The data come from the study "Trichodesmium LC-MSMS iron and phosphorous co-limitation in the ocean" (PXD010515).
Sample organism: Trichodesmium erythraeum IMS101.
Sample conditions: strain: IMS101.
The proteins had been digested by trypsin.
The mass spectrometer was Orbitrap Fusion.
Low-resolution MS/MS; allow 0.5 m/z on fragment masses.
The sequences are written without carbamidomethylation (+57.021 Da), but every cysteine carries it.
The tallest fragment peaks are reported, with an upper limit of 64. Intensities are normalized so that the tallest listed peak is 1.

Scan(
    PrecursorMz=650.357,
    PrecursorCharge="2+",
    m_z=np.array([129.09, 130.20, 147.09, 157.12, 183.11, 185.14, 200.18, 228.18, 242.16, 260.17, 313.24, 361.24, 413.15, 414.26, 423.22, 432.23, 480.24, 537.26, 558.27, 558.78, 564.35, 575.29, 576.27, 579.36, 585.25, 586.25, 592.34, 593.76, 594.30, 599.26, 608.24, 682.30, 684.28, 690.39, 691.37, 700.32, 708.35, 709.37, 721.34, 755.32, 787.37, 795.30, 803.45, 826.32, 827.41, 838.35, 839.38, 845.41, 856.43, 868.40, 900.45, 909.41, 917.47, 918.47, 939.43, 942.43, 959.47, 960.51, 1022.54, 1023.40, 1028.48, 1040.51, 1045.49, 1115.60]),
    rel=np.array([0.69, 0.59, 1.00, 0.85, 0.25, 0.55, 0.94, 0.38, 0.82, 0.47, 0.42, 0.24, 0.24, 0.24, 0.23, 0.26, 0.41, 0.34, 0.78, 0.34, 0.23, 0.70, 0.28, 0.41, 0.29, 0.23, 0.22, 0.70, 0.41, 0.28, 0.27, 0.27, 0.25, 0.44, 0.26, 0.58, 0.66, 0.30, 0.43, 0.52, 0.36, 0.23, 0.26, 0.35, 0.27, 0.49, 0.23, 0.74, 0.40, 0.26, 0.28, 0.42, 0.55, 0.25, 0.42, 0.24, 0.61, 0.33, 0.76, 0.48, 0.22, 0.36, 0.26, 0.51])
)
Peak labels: y1 +K 147.09 | y2 +I 260.17 | y3 +T 361.24 | y4 +A 432.23 | y5 +F 579.36 | y6 +E 708.35 | y7 +H 845.41 | y7++ 423.22 | y8 +N 959.47 | y8++ 480.24 | y10 +GV 1115.60 | y10++ 558.27 | y11++ +A 593.76 | b2 +IA 185.14 | b3 +G 242.16 | b6 +VNH 592.34 | b7 +E 721.34 | b8 +F 868.40 | b9 +A 939.43 | b10 +T 1040.51 | y1-H2O 129.09 | y8-NH3 942.43 | a2 157.12 | a4 313.24 | a6 564.35 | y6 isotope 709.37 | y8 isotope 960.51
Top candidate: IAGVNHEFATIK
Probability: 0.99
Chemical formula: C59H94N16O17
Matched intensity: 48%
Bonds covered: 11 of 11
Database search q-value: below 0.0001
Organism: Trichodesmium erythraeum
Observed mass: 1298.699 Da